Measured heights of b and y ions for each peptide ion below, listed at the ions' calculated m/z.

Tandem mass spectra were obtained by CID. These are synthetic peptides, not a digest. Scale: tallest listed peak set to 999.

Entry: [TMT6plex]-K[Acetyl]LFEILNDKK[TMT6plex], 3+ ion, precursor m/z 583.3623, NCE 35
[188.642,30] = y1++,[252.689,170] = y2++,[310.202,50] = y3++,[330.718,40] = b3++,[367.224,200] = y4++,[376.276,190] = y1,[395.239,80] = b4++,[400.276,140] = b1,
[423.766,280] = y5++,[451.781,50] = b5++,[480.308,460] = y6++,[504.371,519] = y2,[508.323,40] = b6++,[513.360,529] = b2,[565.345,170] = b7++,[618.363,40] = y8++,
[619.398,160] = y3,[622.858,70] = b8++,[660.428,320] = b3,[674.906,60] = y9++,[686.906,30] = b9++,[733.441,719] = y4,[789.471,999] = b4,[846.525,230] = y5,
[902.555,559] = b5,[959.609,40] = y6,[1015.639,120] = b6,[1129.682,60] = b7,[1244.709,160] = b8

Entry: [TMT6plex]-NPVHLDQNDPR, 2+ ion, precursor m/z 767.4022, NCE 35
[272.172,539] = y2,[344.213,50] = b1,[441.266,10] = b2,[540.334,20] = b3,[629.300,90] = y5,[631.820,10] = b9++,[677.393,40] = b4,[744.327,30] = y6,
[790.477,30] = b5,[857.411,10] = y7,[905.504,180] = b6,[994.470,20] = y8,[1190.591,70] = y10,[1262.633,999] = b9

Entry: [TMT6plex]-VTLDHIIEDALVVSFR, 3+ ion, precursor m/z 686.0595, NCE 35
[322.187,40] = y2,[329.239,10] = b1,[398.232,999] = b5++,[409.219,150] = y3,[454.774,689] = b6++,[508.288,280] = y4,[511.316,350] = b7++,[543.370,30] = b3,
[575.837,240] = b8++,[607.356,330] = y5,[631.361,10] = y11++,[633.351,350] = b9++,[658.397,380] = b4,[668.869,470] = b10++,[699.891,40] = y12++,[720.440,200] = y6,
[725.411,290] = b11++,[774.945,200] = b12++,[791.477,180] = y7,[795.456,230] = b5,[824.480,150] = b13++,[867.996,80] = b14++,[906.504,230] = y8,[908.540,50] = b6,
[1035.547,370] = y9,[1148.631,500] = y10,[1150.667,50] = b8,[1261.715,50] = y11

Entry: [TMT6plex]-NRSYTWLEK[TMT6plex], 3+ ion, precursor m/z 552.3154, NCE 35
[188.642,10] = y1++,[250.661,30] = b2++,[294.177,10] = b3++,[309.705,10] = y3++,[344.213,10] = b1,[375.708,40] = b4++,[376.276,200] = y1,[402.744,30] = y4++,
[426.232,70] = b5++,[500.314,30] = b2,[505.318,430] = y2,[519.272,220] = b6++,[534.800,30] = y6++,[575.814,100] = b7++,[587.346,30] = b3,[618.402,180] = y3,
[640.335,230] = b8++,[656.367,20] = y8++,[750.410,999] = b4,[804.482,50] = y4,[851.457,20] = b5,[905.529,20] = y5,[1037.537,20] = b6

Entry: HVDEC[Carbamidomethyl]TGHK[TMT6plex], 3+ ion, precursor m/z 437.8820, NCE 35
[237.135,180] = b2,[257.171,120] = y2++,[285.682,60] = y3++,[336.206,40] = y4++,[352.162,50] = b3,[376.276,240] = y1,[416.221,200] = y5++,[468.685,90] = b8++,
[481.204,200] = b4,[513.335,90] = y2,[538.256,999] = y7++,[570.356,90] = y3,[587.790,659] = y8++,[641.235,20] = b5,[671.404,20] = y4,[742.282,10] = b6,
[799.304,60] = b7

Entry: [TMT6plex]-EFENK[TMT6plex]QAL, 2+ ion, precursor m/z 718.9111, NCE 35
[331.198,70] = y3,[359.213,180] = b1,[506.281,90] = b2,[539.808,90] = y7++,[553.816,250] = b5++,[617.845,949] = b6++,[635.324,220] = b3,[653.364,999] = b7++,
[688.456,120] = y4,[749.367,60] = b4,[802.498,220] = y5,[931.541,100] = y6,[1078.609,230] = y7,[1106.625,30] = b5

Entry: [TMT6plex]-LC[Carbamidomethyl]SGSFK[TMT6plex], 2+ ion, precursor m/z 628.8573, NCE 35
[343.254,400] = b1,[376.276,340] = y1,[377.718,20] = y5++,[457.734,40] = y6++,[503.285,300] = b2,[523.344,250] = y2,[590.317,180] = b3,[610.376,270] = y3,
[647.338,70] = b4,[667.398,350] = y4,[734.370,160] = b5,[754.430,480] = y5,[881.439,200] = b6,[914.460,999] = y6